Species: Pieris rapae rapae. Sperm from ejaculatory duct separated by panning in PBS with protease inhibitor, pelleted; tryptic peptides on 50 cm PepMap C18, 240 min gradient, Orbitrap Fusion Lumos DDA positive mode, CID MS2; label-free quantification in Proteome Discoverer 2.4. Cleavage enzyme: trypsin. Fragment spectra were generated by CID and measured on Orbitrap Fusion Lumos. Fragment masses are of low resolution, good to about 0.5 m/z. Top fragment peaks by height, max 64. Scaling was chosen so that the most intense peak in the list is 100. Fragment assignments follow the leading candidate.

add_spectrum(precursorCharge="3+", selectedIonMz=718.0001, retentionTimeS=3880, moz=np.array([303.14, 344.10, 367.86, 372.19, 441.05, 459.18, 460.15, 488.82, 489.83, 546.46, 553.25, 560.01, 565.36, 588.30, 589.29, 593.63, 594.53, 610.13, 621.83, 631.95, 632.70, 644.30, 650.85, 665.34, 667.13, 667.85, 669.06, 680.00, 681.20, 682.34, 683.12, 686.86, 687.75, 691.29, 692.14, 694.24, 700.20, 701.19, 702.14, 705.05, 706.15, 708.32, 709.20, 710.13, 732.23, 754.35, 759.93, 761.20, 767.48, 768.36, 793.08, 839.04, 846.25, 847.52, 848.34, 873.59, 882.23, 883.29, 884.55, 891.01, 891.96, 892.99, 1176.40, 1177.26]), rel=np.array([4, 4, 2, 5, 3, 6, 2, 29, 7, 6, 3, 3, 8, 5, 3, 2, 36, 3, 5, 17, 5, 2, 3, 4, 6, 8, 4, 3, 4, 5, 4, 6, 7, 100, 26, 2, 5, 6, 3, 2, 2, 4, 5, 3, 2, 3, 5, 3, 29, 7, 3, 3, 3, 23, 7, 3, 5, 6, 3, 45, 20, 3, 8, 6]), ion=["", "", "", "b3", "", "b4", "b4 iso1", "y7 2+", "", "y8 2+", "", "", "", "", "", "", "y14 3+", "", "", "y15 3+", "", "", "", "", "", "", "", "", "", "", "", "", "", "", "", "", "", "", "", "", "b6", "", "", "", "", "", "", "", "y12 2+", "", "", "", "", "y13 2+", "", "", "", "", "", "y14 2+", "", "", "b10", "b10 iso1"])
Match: [-17.0265]-QFISC[+57.0215]SINKDIEENC[+57.0215]RR [high]
Monoisotopic mass: 2150.9837 Da
Precursor error: -2.4 ppm
Backbone bonds with an ion: 7 of 16
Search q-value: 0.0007
Order not fixed by the main ion series: Q1-F2, I7-K9, I11-R17